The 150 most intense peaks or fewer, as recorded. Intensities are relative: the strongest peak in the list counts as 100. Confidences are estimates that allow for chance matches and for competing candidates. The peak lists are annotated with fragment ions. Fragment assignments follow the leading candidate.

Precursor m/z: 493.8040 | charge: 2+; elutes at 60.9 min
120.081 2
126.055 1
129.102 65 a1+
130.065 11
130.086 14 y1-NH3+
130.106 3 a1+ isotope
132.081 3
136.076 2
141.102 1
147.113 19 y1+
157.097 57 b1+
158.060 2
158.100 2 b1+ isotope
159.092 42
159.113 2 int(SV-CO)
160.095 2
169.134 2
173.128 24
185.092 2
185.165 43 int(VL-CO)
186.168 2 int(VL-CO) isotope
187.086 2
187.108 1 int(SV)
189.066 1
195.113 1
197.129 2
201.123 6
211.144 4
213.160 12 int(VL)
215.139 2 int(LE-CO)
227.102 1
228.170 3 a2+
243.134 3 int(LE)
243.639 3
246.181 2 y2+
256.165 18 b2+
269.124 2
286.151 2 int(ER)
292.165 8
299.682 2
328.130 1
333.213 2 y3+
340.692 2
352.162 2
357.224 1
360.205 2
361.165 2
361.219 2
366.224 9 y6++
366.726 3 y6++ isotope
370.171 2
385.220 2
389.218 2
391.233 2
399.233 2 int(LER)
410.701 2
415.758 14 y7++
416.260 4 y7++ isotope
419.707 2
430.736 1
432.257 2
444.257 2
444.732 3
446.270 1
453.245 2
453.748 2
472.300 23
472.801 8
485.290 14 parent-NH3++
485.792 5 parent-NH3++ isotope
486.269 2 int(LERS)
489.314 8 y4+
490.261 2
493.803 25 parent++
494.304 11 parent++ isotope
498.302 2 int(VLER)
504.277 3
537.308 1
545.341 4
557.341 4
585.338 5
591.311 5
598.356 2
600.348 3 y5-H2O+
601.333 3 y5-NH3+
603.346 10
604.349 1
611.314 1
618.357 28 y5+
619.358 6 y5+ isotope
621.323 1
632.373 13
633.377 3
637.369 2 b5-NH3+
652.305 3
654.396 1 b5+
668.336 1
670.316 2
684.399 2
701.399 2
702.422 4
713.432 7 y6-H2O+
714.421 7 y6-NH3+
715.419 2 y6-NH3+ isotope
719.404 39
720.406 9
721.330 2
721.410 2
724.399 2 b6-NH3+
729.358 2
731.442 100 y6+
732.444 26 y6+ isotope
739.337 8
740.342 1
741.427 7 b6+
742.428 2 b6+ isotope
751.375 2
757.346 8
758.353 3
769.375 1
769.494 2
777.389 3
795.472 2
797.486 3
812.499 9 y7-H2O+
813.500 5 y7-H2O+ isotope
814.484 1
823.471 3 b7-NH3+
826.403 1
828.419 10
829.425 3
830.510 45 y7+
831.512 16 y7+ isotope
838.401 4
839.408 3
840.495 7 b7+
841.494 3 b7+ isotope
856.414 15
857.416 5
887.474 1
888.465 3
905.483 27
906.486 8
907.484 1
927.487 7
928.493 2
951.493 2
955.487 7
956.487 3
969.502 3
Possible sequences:
#1 [Carbamyl]-LVLERSVK (prob. 90%)
Calculated mass: 985.5920 Da
Explained intensity: 58%
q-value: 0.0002
Protein match: Kinesin-like protein KIF20B isoform X1 (LOC113499871, A0A7E5W7P1)
Location: 1188-1195
Protein's organism: Trichoplusia ni
Measured neutral mass: 985.593 Da
Stretches of unproven order: none

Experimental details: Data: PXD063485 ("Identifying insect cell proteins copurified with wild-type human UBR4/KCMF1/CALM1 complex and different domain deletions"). The sample analysed here came from Trichoplusia ni. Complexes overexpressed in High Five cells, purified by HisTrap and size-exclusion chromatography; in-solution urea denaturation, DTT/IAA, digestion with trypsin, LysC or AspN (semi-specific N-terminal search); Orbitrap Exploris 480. Protease: trypsin. Instrument and fragmentation method: Orbitrap Exploris 480, HCD.